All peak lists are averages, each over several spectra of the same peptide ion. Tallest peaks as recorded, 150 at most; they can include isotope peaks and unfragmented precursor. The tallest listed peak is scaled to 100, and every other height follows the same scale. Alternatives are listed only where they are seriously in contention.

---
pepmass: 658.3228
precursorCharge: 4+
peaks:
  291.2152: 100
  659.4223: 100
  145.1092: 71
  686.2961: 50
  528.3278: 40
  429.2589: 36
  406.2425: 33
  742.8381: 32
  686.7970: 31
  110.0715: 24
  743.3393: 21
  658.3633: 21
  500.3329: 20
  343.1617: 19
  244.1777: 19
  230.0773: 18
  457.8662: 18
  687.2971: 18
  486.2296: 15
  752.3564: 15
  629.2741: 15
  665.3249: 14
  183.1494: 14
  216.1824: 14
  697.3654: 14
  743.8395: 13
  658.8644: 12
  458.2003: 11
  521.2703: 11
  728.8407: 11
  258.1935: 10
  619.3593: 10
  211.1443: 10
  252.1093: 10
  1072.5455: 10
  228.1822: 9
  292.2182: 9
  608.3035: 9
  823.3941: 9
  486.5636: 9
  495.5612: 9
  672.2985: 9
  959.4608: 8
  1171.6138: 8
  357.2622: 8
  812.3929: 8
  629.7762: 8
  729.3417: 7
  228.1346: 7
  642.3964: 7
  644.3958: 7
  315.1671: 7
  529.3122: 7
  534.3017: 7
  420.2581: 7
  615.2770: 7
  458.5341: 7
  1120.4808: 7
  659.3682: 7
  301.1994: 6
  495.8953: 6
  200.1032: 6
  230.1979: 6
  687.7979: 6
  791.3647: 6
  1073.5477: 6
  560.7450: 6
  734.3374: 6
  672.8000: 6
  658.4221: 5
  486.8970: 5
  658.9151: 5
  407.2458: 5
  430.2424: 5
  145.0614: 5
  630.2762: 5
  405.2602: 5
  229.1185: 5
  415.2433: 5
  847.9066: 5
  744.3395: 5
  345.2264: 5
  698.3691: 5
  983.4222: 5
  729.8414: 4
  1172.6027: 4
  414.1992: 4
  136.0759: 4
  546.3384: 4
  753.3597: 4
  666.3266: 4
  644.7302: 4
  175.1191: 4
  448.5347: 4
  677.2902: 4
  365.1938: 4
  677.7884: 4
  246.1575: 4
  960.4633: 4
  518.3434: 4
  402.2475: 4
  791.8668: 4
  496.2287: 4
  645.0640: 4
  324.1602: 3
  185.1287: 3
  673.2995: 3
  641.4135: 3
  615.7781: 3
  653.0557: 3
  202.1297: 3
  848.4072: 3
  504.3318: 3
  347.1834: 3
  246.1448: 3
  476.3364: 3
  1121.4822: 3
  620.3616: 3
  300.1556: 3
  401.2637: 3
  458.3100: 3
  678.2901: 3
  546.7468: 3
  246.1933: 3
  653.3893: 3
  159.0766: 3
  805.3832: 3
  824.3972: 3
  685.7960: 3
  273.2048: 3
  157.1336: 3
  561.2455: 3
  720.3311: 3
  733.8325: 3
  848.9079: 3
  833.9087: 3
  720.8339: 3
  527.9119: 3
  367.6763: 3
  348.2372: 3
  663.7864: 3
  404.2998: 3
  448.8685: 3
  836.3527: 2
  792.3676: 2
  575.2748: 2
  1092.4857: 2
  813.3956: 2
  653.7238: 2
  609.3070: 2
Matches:
1. [iTRAQ4plex]-GVNC[Carbamidomethyl]C[Carbamidomethyl]TFHHNLPLIASGSDDK[iTRAQ4plex], probability 99%
Modifications: an iTRAQ 4-plex tag on the N-terminus, carbamidomethylation on C4, carbamidomethylation on C5 and an iTRAQ 4-plex tag on K21
Formula: C106[13C]6H176N32[15N]2O35S2
Calculated monoisotopic mass: 2629.2621 Da
Cleavages seen: 19 of 20
Annotated peaks: 291.22: y1, 145.11: whole tag, 686.30: b10(2+), 406.24: y2, 742.84: b11(2+), 686.80: b10(2+) isotope, 110.07: Imm-H, 743.34: b11(2+) isotope, 457.87: b10(3+), 687.30: b10(2+) 2nd isotope, 752.36: y6, 629.27: b9(2+), 665.32: y5, 183.15: internal LP-CO, 743.84: b11(2+) 2nd isotope, 458.20: b10(3+) isotope, 521.27: y3, 211.14: internal LP, 252.11: internal HN, 292.22: y1 isotope, 608.30: y4, 823.39: y7, 495.56: b11(3+), 629.78: b9(2+) isotope, 228.13: internal NL, 458.53: b10(3+) 2nd isotope, 1120.48: b8, 301.20: b2, 495.90: b11(3+) isotope, 687.80: b10(2+) 3rd isotope, 791.36: b12(2+), 560.75: b8(2+), 407.25: y2 isotope, 145.06: internal SG, 630.28: b9(2+) 2nd isotope, 415.24: b3, 847.91: b13(2+), 744.34: b11(2+) 3rd isotope, 983.42: b7, 753.36: y6 isotope, 666.33: y5 isotope, 677.29: b10-H2O(2+), 365.19: internal HNL, 677.79: b10-H2O(2+) isotope, 791.87: b12(2+) isotope, 496.23: b11(3+) 2nd isotope, 324.16: y5-H2O(2+), 185.13: internal IA, 202.13: b1, 848.41: b13(2+) isotope, 1121.48: b8 isotope, 678.29: b10-H2O(2+) 2nd isotope, 159.08: internal AS, 805.38: y7-H2O, 824.40: y7 isotope, 273.20: a2, 157.13: internal IA-CO, 561.25: b8(2+) isotope, 733.83: b11-H2O(2+), 848.91: b13(2+) 2nd isotope, 527.91: b12(3+), 367.68: y6-H2O(2+), 836.35: b6, 792.37: b12(2+) 2nd isotope, 575.27: b4, 1092.49: a8, 609.31: y4 isotope

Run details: The sample was taken from Plasmodium falciparum. Which fragmentation method? HCD.